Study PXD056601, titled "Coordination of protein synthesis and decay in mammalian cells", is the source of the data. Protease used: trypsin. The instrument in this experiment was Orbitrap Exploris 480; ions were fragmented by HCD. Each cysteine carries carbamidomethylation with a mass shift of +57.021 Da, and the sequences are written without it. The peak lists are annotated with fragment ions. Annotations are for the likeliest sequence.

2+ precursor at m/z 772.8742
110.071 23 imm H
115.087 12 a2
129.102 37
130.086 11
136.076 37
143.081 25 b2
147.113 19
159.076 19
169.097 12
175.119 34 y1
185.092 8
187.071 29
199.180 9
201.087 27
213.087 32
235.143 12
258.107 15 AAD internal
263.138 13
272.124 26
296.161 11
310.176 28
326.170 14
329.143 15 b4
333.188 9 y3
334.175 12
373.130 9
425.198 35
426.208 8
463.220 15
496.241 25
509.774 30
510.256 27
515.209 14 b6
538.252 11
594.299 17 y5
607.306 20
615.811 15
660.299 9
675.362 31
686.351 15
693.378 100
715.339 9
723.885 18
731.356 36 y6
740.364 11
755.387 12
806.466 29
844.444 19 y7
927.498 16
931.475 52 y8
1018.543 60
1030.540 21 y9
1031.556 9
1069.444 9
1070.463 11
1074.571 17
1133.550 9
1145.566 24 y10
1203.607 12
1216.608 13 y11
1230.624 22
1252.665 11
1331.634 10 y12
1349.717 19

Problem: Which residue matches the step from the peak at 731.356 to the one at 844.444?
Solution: Observed difference: 113.088. Matching residue: leucine or isoleucine (L/I). Residue mass: 113.084.

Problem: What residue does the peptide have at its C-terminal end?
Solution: R, that is, arginine.

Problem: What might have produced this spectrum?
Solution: AAADADVSLHNFSAR, very high

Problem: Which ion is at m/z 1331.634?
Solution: The ion observed at m/z 1331.634 is y12. It represents the last 12 residues (DADVSLHNFSAR), charge 1+.

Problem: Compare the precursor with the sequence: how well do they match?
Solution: Since the calculated m/z is 772.8762, the error works out to -2.6 ppm.

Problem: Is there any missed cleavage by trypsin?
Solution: Zero.

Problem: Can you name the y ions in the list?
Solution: y1, y3, y5, y6, y7, y8, y9, y10, y11 and y12.